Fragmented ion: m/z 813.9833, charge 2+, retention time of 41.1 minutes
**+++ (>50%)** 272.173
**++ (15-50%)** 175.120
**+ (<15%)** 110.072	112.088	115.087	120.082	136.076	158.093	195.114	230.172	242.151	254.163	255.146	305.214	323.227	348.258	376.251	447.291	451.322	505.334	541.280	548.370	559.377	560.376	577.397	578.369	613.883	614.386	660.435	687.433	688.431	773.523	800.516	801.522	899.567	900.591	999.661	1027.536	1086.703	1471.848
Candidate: (tmtpro)-AALQLVVSPGDPR 99%
Modified residues: a TMTpro tag on the N-terminus
Molecular formula: C66[13C]7H124N18[15N]2O21
Calculated monoisotopic mass: 1625.9425 Da
Precursor error: +5.8 ppm
Matched intensity: 78%
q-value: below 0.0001
Protein match: Serine/threonine-protein kinase PAK 5 (Pak5, Q8C015)
Position in protein: 434-446
Measured neutral mass: 1625.952 Da
Residues whose order the peaks leave open: P9-D11
Peak assignments: 272.173 y2, 175.120 y1, 801.522 b5, 688.431 b4, 900.591 b6, 255.146 y2-NH3, 560.376 b3, 305.214 cleaved tag, 376.251 b1, 447.291 b2, 999.661 b7, 254.163 y2-H2O, 112.088 immonium R-NH3, 158.093 y1-NH3, 348.258 a1, 541.280 y5, 773.523 a5, 242.151 internal LQ, 1086.703 b8

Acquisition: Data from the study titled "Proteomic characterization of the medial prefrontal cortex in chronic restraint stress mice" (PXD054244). The biological source of the sample is Mus musculus. The sample: material: medial prefrontal cortex. Proteins were cut into peptides with trypsin. Spectra were acquired on Orbitrap Fusion Lumos.